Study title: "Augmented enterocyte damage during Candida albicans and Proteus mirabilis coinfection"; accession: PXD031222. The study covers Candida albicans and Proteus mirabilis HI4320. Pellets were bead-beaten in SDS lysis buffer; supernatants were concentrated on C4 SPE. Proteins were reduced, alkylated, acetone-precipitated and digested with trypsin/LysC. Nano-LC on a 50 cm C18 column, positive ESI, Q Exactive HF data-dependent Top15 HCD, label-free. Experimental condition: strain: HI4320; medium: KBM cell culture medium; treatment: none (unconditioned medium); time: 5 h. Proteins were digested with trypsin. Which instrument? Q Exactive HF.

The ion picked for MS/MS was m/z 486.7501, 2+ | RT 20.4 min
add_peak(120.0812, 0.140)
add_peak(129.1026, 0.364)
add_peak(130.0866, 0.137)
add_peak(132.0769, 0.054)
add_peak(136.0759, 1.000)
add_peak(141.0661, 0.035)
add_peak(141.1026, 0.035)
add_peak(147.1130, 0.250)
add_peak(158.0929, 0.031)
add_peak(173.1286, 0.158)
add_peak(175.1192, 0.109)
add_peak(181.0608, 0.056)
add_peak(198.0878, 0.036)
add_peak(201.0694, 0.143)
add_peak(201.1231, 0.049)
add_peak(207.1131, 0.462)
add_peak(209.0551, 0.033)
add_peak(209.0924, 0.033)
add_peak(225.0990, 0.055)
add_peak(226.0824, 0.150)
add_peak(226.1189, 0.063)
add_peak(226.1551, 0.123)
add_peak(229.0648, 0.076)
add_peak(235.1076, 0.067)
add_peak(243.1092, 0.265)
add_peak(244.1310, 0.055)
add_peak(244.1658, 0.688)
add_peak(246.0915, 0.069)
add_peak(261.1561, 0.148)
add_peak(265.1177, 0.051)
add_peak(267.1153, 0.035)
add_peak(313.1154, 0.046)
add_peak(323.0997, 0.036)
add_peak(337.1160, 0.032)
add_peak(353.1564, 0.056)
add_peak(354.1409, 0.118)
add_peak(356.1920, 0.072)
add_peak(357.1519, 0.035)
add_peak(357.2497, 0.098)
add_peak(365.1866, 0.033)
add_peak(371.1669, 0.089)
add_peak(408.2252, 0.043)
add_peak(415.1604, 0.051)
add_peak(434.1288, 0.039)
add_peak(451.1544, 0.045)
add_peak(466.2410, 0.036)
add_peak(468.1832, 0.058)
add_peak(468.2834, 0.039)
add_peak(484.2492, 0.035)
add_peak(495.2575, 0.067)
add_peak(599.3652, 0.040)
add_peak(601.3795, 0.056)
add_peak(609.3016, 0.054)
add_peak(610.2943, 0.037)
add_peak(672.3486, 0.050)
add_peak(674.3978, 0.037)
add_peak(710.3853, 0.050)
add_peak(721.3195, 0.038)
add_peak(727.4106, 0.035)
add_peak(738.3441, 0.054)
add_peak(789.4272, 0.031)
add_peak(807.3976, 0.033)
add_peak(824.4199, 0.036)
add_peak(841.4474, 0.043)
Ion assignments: {"y_1 +K": 147.11, "y_2 +P": 244.17, "y_3 +L": 357.25, "y_6 +QNQ": 727.41, "y_7 +N": 841.45, "b_2 +MN": 246.09, "y_1-H2O": 129.10, "y_1-NH3": 130.09, "y_2-H2O": 226.16, "y_4-NH3": 468.28, "y_6-NH3": 710.39, "y_7-NH3": 824.42, "b_2-NH3": 229.06, "int(NQL)": 356.19, "int(NQN)": 357.15, "int(QNQ)": 371.17, "int(QNQL)": 484.25}
Best hit: MNQNQLPK [99%]
Precursor mass error: -0.2 ppm
Share of listed intensity explained: 34%
Protein match: Fumarate reductase subunit D (frdD, B4EWY4)
Location: 1-8
Species: Proteus mirabilis